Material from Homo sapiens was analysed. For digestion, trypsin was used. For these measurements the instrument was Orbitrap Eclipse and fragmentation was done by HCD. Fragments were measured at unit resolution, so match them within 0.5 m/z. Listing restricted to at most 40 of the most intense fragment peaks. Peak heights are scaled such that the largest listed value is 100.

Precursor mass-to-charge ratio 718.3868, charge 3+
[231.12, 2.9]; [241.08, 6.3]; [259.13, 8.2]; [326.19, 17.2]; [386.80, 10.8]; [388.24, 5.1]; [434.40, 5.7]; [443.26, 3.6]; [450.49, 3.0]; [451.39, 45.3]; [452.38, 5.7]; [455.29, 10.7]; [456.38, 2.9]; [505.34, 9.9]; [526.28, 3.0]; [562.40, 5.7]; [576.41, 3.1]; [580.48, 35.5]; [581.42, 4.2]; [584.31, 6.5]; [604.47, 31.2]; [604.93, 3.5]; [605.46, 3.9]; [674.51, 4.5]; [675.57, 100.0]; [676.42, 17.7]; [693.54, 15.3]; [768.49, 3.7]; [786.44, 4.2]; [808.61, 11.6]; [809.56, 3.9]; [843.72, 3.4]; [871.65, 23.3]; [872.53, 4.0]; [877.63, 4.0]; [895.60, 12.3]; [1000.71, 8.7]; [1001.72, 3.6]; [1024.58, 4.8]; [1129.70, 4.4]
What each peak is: 451.39: y1 +K(+304.21) | 580.48: y2 +E | 693.54: y3 +L | 808.61: y4 +D | 895.60: y5 +S | 1024.58: y6 +E | 505.34: b2 +(+304.21)-EA | 604.47: b3 +V | 675.57: b4 +A | 386.80: b5^2+ +P | 871.65: b6 +V | 1000.71: b7 +Q(+0.98) | 1129.70: b8 +E | 562.40: y2-18 | 877.63: y5-18 | 576.41: a3 | 452.38: y1 iso1 | 581.42: y2 iso1 | 676.42: b4 iso1 | 809.56: y4 iso1 | 872.53: b6 iso1 | 1001.72: b7 iso1
What it could be: {"(+304.21)-EAVAPVQ(+0.98)EESDLEK(+304.21)": "95%"}
Modifications: a TMTpro tag on the N-terminus, deamidation on Q7 and a TMTpro tag on K14; Monoisotopic mass: 2152.1396 Da; Precursor error: -0.5 ppm; Bonds covered: 12 of 13; Organism: Homo sapiens